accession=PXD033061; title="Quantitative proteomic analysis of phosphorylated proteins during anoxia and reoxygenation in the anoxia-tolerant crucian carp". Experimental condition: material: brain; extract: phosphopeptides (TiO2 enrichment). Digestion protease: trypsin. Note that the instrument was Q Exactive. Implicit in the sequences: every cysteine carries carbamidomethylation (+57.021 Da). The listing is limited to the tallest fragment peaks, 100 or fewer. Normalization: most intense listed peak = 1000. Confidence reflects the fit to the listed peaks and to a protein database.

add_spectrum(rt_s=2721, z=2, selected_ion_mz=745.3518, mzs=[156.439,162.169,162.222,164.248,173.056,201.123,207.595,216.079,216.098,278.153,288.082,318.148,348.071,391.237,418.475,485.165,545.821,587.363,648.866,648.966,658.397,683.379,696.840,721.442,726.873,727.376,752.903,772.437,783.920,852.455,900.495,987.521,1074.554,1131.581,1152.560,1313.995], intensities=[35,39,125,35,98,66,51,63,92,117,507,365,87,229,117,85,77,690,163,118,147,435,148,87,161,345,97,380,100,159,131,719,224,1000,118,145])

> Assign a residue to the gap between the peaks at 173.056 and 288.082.
The separation is 115.026, consistent with aspartate (D) at residue mass 115.027.

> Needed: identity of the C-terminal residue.
That is lysine (K).

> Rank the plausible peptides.
1. DGDAGSSQNAPVLMK (99%)

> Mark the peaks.
y2 +MK at 278.153, y3 +L at 391.237, y5 +PV at 587.363, y6 +A at 658.397, y7 +N at 772.437, y8 +Q at 900.495, y9 +S at 987.521, y10 +S at 1074.554, y11 +G at 1131.581, b2 +DG at 173.056, b3 +D at 288.082, b6-H2O at 485.165, int(SQ) at 216.098